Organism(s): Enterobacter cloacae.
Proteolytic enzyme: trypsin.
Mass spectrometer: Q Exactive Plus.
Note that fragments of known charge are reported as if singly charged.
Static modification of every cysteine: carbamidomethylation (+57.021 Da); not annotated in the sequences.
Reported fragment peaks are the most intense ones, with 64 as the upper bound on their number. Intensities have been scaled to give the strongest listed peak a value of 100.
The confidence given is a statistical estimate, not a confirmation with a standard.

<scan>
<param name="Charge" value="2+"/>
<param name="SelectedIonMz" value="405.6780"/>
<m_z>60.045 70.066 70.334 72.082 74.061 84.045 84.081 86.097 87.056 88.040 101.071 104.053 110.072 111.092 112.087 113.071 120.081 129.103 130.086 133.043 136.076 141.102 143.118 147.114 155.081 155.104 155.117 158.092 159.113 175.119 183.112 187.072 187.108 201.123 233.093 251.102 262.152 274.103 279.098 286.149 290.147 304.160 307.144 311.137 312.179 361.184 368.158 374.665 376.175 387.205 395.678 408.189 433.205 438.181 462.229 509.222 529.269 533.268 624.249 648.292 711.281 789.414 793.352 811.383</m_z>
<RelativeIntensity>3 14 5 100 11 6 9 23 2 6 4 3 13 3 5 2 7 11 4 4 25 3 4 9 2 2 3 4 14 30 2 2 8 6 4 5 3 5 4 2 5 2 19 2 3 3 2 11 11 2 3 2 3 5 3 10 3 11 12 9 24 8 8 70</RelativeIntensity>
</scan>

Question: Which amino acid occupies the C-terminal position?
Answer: Lysine [K].

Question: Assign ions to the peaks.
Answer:
60.045	imm(S)
72.082	imm(V)
84.081	imm(K-NH3)
88.040	imm(D)
104.053	imm(M)
129.103	y1-H2O
130.086	y1-NH3
133.043	imm(C(cam))
147.114	y1
159.113	a2
187.108	b2
274.103	internal SDA
307.144	y2
438.181	y3
509.222	y4
624.249	y5
711.281	y6

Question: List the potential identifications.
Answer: VSDAMCK
Match confidence: firm, 99%
Next best: n/a